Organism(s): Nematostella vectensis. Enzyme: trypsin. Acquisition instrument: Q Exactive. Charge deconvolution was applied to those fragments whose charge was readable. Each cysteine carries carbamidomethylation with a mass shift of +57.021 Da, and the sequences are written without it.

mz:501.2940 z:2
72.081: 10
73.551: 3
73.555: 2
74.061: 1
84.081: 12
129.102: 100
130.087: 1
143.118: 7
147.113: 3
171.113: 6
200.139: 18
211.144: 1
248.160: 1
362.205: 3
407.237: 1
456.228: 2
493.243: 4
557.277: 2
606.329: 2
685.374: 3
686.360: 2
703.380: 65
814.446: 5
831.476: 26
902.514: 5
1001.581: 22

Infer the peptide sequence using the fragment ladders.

From precursor m/z 501.2940 and charge 2+, the neutral mass comes to 1000.573 Da.

y ladder, starting at 19.018 for water plus a proton, read from the C-terminus:
y1 147.113: +128.095 = K
y2 248.160: +101.047 = T
y3 362.205: +114.045 = N
y4 493.243: +131.038 = M
y5 606.329: +113.086 = L/I
y6 703.380: +97.051 = P
y7 831.476: +128.096 = K
y8 902.514: +71.038 = A
The last y ion falls 99.07 short of MH+, which corresponds to V

The matched peptide is VAKPLMNTK, calculated mass 1000.574 Da. These steps cannot tell L from I.

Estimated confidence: 99%
Peaks accounted for: 147.113 y1, 248.160 y2, 362.205 y3, 493.243 y4, 606.329 y5, 703.380 y6, 831.476 y7, 902.514 y8, 171.113 b2, 129.102 y1-H2O, 130.087 y1-NH3, 685.374 y6-H2O, 686.360 y6-NH3, 814.446 y7-NH3, 407.237 y7-H2O++, 143.118 a2, 1001.581 precursor, 200.139 AK internal, 211.144 PL internal, 456.228 PLMN internal, 557.277 PLMNT internal, 72.081 V immonium, 74.061 T immonium, 84.081 K-NH3 immonium